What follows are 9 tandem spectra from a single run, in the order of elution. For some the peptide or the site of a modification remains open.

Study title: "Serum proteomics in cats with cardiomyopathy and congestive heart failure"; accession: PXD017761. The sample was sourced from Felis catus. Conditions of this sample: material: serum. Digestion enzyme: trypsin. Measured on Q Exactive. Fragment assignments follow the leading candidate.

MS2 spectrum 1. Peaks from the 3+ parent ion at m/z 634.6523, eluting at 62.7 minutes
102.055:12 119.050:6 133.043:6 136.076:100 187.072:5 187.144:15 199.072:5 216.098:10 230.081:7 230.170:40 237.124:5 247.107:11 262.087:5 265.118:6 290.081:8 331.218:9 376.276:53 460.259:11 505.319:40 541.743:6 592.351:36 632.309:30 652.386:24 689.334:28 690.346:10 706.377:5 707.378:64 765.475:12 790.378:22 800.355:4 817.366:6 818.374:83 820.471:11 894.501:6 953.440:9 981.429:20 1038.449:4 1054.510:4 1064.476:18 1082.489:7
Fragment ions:
376.276  y1 +K(+229.16)
505.319  y2 +E
592.351  y3 +S
707.378  y4 +N(+0.98)
331.218  b1 +(+229.16)-T
460.259  b2 +E
632.309  b4 +GD
689.334  b5 +G
818.374  b6 +E
981.429  b7 +Y
1082.489  b8 +T
690.346  y4-17
1064.476  b8-18
790.378  a6
953.440  a7
187.072  internal EG
237.124  internal YT-28
247.107  internal YT-18
265.118  internal YT
102.055  imm(E)
136.076  imm(Y)
230.170  intact tag
Candidate sequences:
1) (+229.16)-TEGDGEYTLN(+0.98)SEK(+229.16), 99%
Neutral mass: 1900.935 Da

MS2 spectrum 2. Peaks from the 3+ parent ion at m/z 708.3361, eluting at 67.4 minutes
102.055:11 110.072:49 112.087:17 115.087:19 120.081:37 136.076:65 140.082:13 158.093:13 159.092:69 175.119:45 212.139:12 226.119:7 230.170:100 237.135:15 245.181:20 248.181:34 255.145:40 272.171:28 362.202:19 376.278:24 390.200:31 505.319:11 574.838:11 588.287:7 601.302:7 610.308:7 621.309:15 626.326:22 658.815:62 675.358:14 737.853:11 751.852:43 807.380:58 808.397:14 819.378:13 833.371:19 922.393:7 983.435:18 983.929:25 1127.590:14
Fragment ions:
175.119  y1 +R
272.171  y2 +P
621.309  y4 +YW
807.380  y6 +GE
922.393  y7 +N(+0.98)
390.200  b1 +(+229.16)-C(+57.02)
601.302  b8(2+)
658.815  b9(2+) +N(+0.98)
751.852  b11(2+) +GE
833.371  b12(2+) +Y
158.093  y1-17
255.145  y2-17
626.326  b3-17
362.202  a1
226.119  internal PQ
102.055  imm(E)
112.087  imm(R-17)
120.081  imm(F)
136.076  imm(Y)
159.092  imm(W)
230.170  intact tag
Candidate sequences:
1) (+229.16)-C(+57.02)PRPQGFEN(+0.98)GEYWPR, 99%
Protein: Complement factor B (CFB, A0ABI7YSR0) | Position in protein: 103-117 | Neutral mass: 2121.986 Da

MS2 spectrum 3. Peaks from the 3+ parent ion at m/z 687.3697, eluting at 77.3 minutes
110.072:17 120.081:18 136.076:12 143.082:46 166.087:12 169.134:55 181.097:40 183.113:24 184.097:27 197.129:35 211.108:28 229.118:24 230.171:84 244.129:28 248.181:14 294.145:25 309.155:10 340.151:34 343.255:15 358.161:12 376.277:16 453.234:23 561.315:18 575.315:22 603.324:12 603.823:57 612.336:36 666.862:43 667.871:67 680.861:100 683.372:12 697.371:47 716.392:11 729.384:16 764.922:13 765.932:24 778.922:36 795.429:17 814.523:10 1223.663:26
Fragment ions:
376.277  y1 +K(+229.16)
795.429  y5
343.255  b1 +(+229.16)-L
667.871  b9(2+)
230.171  intact tag
Candidate sequences:
1) (+229.16)-LC(+57.02)K(+229.16)SGDGSAC(+57.02)STK(+229.16) via the M+2 peak, 50%
2) none of these, 50%
Neutral mass: 2059.087 Da (M+2 peak)

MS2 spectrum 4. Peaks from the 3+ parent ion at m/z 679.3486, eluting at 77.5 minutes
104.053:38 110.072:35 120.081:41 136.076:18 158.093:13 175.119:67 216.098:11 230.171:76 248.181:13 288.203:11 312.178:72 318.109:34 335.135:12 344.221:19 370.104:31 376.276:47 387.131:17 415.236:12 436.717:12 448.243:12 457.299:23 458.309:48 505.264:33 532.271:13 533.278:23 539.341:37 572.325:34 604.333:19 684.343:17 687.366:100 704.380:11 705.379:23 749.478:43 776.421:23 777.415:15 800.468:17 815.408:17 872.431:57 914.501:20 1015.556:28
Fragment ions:
175.119  y1 +R
288.203  y2 +L
458.309  y4 +GL
800.468  y7 +IND
914.501  y8 +N
1015.556  y9 +T
457.299  b2 +(+229.16)-NI
572.325  b3 +D
815.408  b5 +DQ
872.431  b6 +G
158.093  y1-17
104.053  imm(M)
230.171  intact tag
Candidate sequences:
1) (+229.16)-NIDDQGM(+15.99)TNINDGLLR via the M+2 peak, 99%
Protein: Inter-alpha-trypsin inhibitor heavy chain H3 (ITIH3, A0ABI8ADJ3) | Position in protein: 346-361 | Neutral mass: 2035.024 Da (M+2 peak)

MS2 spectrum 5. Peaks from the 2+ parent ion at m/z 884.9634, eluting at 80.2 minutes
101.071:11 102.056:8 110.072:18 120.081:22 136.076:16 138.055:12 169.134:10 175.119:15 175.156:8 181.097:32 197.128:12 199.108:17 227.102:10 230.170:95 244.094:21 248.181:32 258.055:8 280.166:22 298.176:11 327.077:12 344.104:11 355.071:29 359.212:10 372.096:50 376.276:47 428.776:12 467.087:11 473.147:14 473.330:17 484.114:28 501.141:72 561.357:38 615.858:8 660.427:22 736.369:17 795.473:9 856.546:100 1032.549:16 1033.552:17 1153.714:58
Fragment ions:
175.119  y1 +R
1032.549  y9
359.212  b1 +(+229.16)-E
736.369  b4 +YVD
1033.552  b7 +PTV
102.056  imm(E)
136.076  imm(Y)
230.170  intact tag
Candidate sequences:
1) (+229.16)-EYVDPTVVSWTSR via the M+1 peak, 60%
2) none of these, 40%
Neutral mass: 1767.912 Da (M+1 peak)

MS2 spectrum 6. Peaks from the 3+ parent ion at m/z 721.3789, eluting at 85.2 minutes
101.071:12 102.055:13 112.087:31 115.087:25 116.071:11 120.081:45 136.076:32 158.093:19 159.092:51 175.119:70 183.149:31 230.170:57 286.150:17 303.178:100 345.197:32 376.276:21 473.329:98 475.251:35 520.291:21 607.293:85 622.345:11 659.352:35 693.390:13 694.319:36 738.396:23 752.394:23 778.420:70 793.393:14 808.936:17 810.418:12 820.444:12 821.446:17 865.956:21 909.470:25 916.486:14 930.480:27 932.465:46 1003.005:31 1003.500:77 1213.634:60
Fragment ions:
175.119  y1 +R
303.178  y2 +Q
659.352  y5 +LNE
1213.634  y10
778.420  y13(2+) +SVR
909.470  y15(2+) +FD
345.197  b1 +(+229.16)-D
607.293  b3 +FD
694.319  b4 +S
793.393  b5 +V
475.251  b6(2+) +R
752.394  b11(2+)
808.936  b12(2+) +L
865.956  b13(2+) +N
930.480  b14(2+) +E
158.093  y1-17
286.150  y2-17
932.465  b6-17
101.071  imm(Q)
102.055  imm(E)
112.087  imm(R-17)
120.081  imm(F)
159.092  imm(W)
230.170  intact tag
Candidate sequences:
1) (+229.16)-DFDSVRPVATWLNEQR, 75%
2) none of these, 25%
Neutral mass: 2161.115 Da

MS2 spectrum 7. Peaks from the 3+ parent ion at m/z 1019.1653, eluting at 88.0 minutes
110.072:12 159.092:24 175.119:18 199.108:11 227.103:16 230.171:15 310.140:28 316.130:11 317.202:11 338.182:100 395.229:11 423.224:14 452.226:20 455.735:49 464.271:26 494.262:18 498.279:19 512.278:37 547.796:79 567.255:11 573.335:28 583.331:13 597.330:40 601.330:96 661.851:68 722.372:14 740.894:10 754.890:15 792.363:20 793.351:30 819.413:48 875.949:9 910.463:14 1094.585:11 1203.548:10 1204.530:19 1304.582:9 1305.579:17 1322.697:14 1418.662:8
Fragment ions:
175.119  y1 +R
338.182  y2 +Y
452.226  y3 +N
567.255  y4 +N(+0.98)
793.351  y6 +PE
1204.530  y10
1305.579  y11 +T
1418.662  y12 +I
317.202  b1 +(+229.16)-S
464.271  b2 +F
601.330  b3 +H
910.463  b6 +PPD
455.735  b6(2+)
512.278  b7(2+) +I
1094.585  b8 +A
547.796  b8(2+)
597.330  b9(2+) +V
1322.697  b10 +E
661.851  b10(2+)
754.890  b11(2+) +W
819.413  b12(2+) +E
875.949  b13(2+) +I
573.335  a3
199.108  internal PE-28
227.103  internal PE
310.140  internal PPD
316.130  internal EW
423.224  internal PPDI
494.262  internal PPDIA
110.072  imm(H)
159.092  imm(W)
230.171  intact tag
Candidate sequences:
1) (+229.16)-SFHPPDIAVEWEITGQPEPEN(+0.98)NYR, 70%
2) (+229.16)-SFHPPDIAVEWEITGQPEPENN(+0.98)YR, 30%
Neutral mass: 3054.474 Da

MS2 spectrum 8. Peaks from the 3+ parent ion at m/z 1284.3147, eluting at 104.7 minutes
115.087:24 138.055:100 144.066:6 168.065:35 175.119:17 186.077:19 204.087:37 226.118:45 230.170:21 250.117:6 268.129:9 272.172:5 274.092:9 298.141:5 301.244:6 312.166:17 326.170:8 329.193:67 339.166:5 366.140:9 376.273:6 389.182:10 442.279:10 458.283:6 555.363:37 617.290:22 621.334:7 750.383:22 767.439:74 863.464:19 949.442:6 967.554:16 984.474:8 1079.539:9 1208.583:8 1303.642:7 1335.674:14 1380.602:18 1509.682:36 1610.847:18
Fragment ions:
175.119  y1 +R
329.193  y3 +PG
442.279  y4 +L
555.363  y5 +L
767.439  y7 +PD
967.554  y9 +SI
1610.847  y16
458.283  b2 +(+229.16)-VE
621.334  b3 +Y
750.383  b4 +E
863.464  b5 +L
1079.539  b7 +SE
1208.583  b8 +E
1509.682  b11 +GDE
312.166  y3-17
301.244  a1
226.118  internal PQ
326.170  internal DLP
389.182  internal PQY
617.290  internal PQYLD
230.170  intact tag
Candidate sequences:
1) (+229.16)-VEYELSEEGDEPQYLDLPSTATSVSIPDLLPGR via the M+2 peak, 90%
Protein: Fibronectin (FN1, A0ABI7ZUC0) | Position in protein: 752-784 | Neutral mass: 3849.922 Da (M+2 peak)

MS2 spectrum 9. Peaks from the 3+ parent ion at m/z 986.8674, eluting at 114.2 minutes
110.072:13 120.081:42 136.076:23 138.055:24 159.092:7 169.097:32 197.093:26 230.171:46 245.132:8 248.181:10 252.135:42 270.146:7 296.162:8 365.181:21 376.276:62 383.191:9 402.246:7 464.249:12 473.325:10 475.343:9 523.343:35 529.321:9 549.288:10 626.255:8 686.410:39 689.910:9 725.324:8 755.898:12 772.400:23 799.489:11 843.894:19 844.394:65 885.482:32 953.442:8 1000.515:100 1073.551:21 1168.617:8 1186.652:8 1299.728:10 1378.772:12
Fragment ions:
376.276  y1 +K(+229.16)
523.343  y2 +F
686.410  y3 +Y
799.489  y4 +I
1073.551  y6 +NC(+57.02)
1186.652  y7 +L
1299.728  y8 +I
529.321  b3 +(+229.16)-DAL
772.400  b5 +EN
885.482  b6 +I
1000.515  b7 +D
1168.617  b9 +PA
169.097  internal PA
252.135  internal PAT-18
270.146  internal PAT
120.081  imm(F)
136.076  imm(Y)
230.171  intact tag
Candidate sequences:
1) (+229.16)-DALENIDPATQIM(+15.99)ILNC(+57.02)IYFK(+229.16) via the M+2 peak, 90%
Protein: Serpin domain-containing protein (SERPIND1, A0ABI8AET7) | Position in protein: 273-293 | Neutral mass: 2957.580 Da (M+2 peak)